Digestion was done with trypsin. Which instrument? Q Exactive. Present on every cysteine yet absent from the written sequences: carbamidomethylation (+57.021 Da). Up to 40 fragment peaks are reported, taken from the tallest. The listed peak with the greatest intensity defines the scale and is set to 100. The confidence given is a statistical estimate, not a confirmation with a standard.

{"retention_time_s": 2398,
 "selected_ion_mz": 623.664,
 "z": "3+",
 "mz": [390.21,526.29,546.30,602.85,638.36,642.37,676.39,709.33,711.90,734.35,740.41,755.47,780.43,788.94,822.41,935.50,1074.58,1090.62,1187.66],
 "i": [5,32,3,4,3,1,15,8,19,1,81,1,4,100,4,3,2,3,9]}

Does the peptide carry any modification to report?
No modifications to list.

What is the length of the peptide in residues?
Residue count: 16.

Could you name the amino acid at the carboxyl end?
Arginine [R].

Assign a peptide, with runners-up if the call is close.
EYPGAFIRIIGFDNTR 0.99

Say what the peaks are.
  390.21 y3
  709.33 y6
  822.41 y7
  935.50 y8
  546.30 y9++
  602.85 y10++
  676.39 y11++
  711.90 y12++
  740.41 y13++
  788.94 y14++
  526.29 y14+++
  1074.58 y9-NH3
  1187.66 y10-NH3
  780.43 y14-NH3++
  642.37 int(PGAFIR)